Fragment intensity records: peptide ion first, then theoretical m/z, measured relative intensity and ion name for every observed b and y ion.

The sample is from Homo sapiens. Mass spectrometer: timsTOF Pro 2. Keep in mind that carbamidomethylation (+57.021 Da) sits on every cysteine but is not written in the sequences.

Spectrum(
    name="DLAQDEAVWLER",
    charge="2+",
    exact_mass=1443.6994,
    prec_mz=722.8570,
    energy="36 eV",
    mz_array=[229.118,300.155,417.246,428.214,543.241,603.325,672.284,702.393,743.321,773.430,842.389,902.473,1017.500,1028.468,1145.559,1216.596],
    intensity_array=[228,184,534,330,63,999,223,635,267,553,49,281,310,184,107,170],
    ann=["b_2","b_3","y_3","b_4","b_5","y_4","b_6","y_5","b_7","y_6","b_8","y_7","y_8","b_9","y_9","y_10"]
)

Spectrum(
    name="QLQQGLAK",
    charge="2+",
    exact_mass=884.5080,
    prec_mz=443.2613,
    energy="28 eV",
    mz_array=[218.150,242.150,331.234,388.255,498.267,516.314,644.373,757.457],
    intensity_array=[454,212,908,969,363,908,999,439],
    ann=["y_2","b_2","y_3","y_4","b_4","y_5","y_6","y_7"]
)

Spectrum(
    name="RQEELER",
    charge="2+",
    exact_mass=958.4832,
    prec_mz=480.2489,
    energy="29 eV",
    mz_array=[285.167,304.162,414.210,417.246,543.252,546.288,656.336,675.331,785.379,803.389],
    intensity_array=[412,263,175,844,999,554,263,283,506,641],
    ann=["b_2","y_2","b_3","y_3","b_4","y_4","b_5","y_5","b_6","y_6"]
)

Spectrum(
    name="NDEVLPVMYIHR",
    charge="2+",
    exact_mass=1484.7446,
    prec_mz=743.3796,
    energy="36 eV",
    mz_array=[230.077,312.178,359.120,425.262,458.188,571.272,588.325,668.325,719.366,818.434,915.487,1028.571,1127.639],
    intensity_array=[430,329,752,209,999,164,240,221,63,145,904,177,63],
    ann=["b_2","y_2","b_3","y_3","b_4","b_5","y_4","b_6","y_5","y_6","y_7","y_8","y_9"]
)

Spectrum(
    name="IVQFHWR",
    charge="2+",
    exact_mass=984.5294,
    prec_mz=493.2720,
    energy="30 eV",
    mz_array=[341.218,361.198,488.287,498.257,625.346,645.326,773.384,872.453],
    intensity_array=[190,340,205,405,50,679,999,295],
    ann=["b_3","y_2","b_4","y_3","b_5","y_4","y_5","y_6"]
)

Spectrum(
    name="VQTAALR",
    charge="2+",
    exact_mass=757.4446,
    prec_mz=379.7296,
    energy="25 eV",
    mz_array=[228.134,288.203,359.240,430.277,531.325,584.340,659.383],
    intensity_array=[95,70,171,390,999,65,396],
    ann=["b_2","y_2","y_3","y_4","y_5","b_6","y_6"]
)

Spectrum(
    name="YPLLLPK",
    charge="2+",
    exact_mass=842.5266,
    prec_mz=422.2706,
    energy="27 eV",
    mz_array=[244.166,261.123,357.250,374.207,470.334,487.292,583.418,680.471],
    intensity_array=[999,676,661,367,749,896,984,353],
    ann=["y_2","b_2","y_3","b_3","y_4","b_4","y_5","y_6"]
)

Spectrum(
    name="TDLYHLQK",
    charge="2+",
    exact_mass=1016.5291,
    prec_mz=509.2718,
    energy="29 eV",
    mz_array=[217.082,275.171,330.166,388.255,525.314,630.288,688.378,743.372,801.462,871.431,916.489],
    intensity_array=[559,519,519,919,999,220,879,759,579,679,879],
    ann=["b_2","y_2","b_3","y_3","y_4","b_5","y_5","b_6","y_6","b_7","y_7"]
)

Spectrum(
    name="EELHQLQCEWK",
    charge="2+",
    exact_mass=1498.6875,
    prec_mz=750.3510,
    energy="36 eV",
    mz_array=[333.192,372.177,462.235,509.235,622.265,637.294,750.324,750.378,863.408,878.437,991.467,1038.467,1128.526,1167.510,1241.609],
    intensity_array=[480,500,519,999,480,596,980,653,730,577,538,442,211,634,211],
    ann=["y_2","b_3","y_3","b_4","y_4","b_5","y_5","b_6","y_6","b_7","y_7","b_8","y_8","b_9","y_9"]
)